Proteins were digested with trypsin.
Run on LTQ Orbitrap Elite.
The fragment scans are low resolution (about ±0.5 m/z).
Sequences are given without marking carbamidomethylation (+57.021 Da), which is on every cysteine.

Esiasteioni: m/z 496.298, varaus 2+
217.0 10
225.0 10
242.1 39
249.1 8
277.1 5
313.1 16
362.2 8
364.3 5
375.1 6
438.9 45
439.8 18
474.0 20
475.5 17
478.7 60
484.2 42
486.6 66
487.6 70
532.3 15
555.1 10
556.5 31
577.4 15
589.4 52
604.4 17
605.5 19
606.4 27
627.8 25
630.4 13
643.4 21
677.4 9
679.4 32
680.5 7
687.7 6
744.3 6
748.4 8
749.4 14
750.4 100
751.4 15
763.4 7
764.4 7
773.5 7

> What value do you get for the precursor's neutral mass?
By the relation M = (m/z − 1.00728) × 2, M is 990.581 Da.

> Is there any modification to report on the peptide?
Yes, as follows: a SILAC label on K9.

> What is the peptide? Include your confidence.
LQAFGLNPK(+4) [almost certain, 99%]

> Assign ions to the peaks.
750.4 -> y7 | 487.6 -> p-H2O 2+ | 242.1 -> b2 | 679.4 -> y6 | 313.1 -> b3 | 751.4 -> y7 isotope | 532.3 -> y5 | 630.4 -> b6 | 225.0 -> b2-NH3 | 362.2 -> y3 | 680.5 -> y6 isotope | 744.3 -> b7